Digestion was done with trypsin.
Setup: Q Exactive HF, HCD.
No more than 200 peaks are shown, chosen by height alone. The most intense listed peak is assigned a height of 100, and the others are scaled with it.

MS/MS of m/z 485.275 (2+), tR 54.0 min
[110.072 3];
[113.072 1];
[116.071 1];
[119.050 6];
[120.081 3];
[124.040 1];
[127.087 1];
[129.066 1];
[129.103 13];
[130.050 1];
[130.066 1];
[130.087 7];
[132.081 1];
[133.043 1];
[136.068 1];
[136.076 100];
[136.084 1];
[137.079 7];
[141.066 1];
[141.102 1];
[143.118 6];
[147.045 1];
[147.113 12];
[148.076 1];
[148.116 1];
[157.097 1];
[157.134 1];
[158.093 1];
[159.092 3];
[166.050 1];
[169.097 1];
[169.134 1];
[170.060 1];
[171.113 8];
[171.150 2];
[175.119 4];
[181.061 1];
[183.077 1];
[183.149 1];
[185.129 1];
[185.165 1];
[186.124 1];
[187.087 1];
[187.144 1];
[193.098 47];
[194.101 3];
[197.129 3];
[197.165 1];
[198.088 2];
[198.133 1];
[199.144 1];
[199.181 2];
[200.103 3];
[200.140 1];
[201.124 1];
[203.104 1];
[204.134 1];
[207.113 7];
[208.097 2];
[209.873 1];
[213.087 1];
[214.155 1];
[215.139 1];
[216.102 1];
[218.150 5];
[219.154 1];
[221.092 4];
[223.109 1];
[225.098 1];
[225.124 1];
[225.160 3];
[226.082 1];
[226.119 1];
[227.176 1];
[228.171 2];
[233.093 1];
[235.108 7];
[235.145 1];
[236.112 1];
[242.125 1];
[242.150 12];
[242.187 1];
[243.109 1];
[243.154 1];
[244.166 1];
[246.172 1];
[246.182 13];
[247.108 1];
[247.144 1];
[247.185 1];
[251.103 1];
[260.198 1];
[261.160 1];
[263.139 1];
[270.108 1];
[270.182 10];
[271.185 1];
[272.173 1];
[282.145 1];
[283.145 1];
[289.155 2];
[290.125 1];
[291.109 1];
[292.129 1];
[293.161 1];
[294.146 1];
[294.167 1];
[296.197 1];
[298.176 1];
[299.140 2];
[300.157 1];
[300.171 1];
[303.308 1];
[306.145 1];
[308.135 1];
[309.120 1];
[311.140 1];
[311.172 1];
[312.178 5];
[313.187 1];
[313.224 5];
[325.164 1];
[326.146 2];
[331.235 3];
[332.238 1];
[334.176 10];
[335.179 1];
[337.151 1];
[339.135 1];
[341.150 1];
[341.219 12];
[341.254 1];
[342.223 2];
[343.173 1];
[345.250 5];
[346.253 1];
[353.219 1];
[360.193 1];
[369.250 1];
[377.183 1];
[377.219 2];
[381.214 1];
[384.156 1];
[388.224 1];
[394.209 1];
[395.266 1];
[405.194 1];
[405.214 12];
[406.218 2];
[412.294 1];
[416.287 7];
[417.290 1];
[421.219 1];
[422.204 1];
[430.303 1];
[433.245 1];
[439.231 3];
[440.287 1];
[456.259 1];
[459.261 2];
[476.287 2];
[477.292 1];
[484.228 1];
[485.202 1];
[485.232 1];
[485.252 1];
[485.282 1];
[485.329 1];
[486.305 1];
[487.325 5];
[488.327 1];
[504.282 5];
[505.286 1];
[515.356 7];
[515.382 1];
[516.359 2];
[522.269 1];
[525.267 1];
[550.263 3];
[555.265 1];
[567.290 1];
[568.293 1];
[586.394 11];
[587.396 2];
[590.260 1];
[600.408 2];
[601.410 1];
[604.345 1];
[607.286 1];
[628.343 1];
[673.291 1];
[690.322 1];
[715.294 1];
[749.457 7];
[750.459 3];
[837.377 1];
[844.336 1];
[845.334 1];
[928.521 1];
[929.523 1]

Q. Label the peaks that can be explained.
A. 129.103 y1-H2O | 130.087 y1-NH3 | 136.076 imm(Y) | 137.079 imm(Y) iso1 | 143.118 int AV-CO | 147.113 y1 | 148.116 y1 iso1 | 171.113 int AV | 171.150 int VV-CO | 193.098 a2 | 194.101 a2 iso1 | 199.144 int VV | 207.113 int YA-CO | 221.092 b2 | 228.171 y2-H2O | 235.108 int YA | 236.112 int YA iso1 | 242.150 int AVA | 243.154 int AVA iso1 | 246.182 y2 | 247.185 y2 iso1 | 270.182 int VAV | 271.185 int VAV iso1 | 334.176 int YAV | 335.179 int YAV iso1 | 341.219 int AVAV | 342.223 int AVAV iso1 | 345.250 y3 | 346.253 y3 iso1 | 369.250 int VAVV | 384.156 b3 | 405.214 int YAVA | 406.218 int YAVA iso1 | 416.287 y4 | 417.290 y4 iso1 | 515.356 y5 | 516.359 y5 iso1 | 586.394 y6 | 587.396 y6 iso1 | 607.286 b6-H2O | 749.457 y7 | 750.459 y7 iso1

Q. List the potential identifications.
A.
#1 GYYAVAVVK - 99%